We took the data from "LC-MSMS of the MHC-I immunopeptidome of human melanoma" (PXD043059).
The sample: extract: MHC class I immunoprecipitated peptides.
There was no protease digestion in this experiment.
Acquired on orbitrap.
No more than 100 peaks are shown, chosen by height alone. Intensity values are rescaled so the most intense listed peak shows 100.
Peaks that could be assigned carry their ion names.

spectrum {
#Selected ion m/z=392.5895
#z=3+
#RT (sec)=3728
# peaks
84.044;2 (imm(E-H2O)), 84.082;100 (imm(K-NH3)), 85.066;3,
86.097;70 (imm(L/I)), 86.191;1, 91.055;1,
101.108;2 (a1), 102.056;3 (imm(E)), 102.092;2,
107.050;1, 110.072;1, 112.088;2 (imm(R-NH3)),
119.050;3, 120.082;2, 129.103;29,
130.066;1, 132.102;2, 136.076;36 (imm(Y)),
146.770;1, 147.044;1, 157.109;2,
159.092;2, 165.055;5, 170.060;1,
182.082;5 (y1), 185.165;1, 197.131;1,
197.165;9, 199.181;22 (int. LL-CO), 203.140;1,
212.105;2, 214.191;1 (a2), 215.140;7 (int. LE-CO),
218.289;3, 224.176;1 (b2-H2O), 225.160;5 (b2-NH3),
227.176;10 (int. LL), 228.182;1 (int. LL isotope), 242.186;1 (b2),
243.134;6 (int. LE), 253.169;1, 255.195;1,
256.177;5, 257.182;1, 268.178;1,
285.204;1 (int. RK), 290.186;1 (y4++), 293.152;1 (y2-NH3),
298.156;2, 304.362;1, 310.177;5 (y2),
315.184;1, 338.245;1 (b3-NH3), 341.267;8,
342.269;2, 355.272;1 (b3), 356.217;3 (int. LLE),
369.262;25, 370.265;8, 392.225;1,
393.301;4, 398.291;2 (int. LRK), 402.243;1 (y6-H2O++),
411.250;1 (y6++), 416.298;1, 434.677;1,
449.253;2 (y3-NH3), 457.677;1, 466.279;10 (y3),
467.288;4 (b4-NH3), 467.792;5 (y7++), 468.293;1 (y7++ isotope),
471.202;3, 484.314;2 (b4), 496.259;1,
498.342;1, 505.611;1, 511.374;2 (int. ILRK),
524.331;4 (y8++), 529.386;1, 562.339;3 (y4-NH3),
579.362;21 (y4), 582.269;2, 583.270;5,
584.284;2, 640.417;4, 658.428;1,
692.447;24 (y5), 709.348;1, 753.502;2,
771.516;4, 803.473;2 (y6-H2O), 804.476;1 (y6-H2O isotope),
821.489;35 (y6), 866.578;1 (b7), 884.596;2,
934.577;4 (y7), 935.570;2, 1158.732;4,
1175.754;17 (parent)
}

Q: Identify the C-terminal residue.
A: Y, tyrosine.

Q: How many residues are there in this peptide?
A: 9 residues long.

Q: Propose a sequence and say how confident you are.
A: KLLEILRKY
Certainty: confident, 99%
Could also be: n/a